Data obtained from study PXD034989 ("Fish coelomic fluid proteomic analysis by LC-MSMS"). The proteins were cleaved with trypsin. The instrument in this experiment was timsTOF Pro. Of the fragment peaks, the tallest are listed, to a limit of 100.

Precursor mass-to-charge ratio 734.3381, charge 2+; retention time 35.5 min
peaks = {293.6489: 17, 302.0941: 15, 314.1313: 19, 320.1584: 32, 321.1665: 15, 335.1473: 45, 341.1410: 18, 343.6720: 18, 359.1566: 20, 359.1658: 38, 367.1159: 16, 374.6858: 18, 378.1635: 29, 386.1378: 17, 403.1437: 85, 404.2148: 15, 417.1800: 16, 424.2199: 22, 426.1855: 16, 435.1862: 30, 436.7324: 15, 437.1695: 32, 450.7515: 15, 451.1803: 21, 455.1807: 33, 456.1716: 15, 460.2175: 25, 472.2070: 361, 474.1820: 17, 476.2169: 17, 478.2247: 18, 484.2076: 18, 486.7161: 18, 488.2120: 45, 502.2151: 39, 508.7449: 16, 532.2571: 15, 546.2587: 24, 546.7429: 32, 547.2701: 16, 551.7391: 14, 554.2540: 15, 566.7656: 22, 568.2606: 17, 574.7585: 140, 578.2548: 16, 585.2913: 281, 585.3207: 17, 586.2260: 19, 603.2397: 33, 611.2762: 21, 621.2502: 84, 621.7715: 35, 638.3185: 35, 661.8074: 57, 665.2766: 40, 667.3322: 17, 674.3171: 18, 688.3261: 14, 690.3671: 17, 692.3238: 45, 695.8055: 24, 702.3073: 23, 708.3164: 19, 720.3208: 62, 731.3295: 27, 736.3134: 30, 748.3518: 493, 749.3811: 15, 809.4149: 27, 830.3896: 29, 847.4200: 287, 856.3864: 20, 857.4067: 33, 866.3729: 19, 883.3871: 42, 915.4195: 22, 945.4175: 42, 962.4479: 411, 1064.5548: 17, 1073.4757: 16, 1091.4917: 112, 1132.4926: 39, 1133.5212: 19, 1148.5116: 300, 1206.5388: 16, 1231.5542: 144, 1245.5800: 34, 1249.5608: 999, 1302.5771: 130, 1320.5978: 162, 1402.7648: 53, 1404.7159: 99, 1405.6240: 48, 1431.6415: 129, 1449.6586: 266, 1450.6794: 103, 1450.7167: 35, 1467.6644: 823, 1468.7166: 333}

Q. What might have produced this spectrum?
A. FATGEDVYLHC[+57.0215]R [0.99]

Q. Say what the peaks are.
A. b3 = 320.1584, y2 = 335.1473, int. ATGE = 359.1566, b4-H2O = 359.1658, int. DVY = 378.1635, int. TGED = 403.1437, y6^2 = 424.2199, y3-NH3 = 455.1807, y3 = 472.2070, b5-H2O = 488.2120, y4-NH3 = 568.2606, y9^2 = 574.7585, y4 = 585.2913, b6-H2O = 603.2397, b6 = 621.2502, a7 = 692.3238, b7-H2O = 702.3073, b7 = 720.3208, y5-NH3 = 731.3295, y5 = 748.3518, y6-NH3 = 830.3896, y6 = 847.4200, b8 = 883.3871, y7-NH3 = 945.4175, y7 = 962.4479, y8-H2O = 1073.4757, y8 = 1091.4917, b10 = 1133.5212, y9 = 1148.5116, y10-H2O = 1231.5542, y10 = 1249.5608, y11-H2O = 1302.5771, y11 = 1320.5978, prec = 1467.6644

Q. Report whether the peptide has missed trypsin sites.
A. The peptide contains none.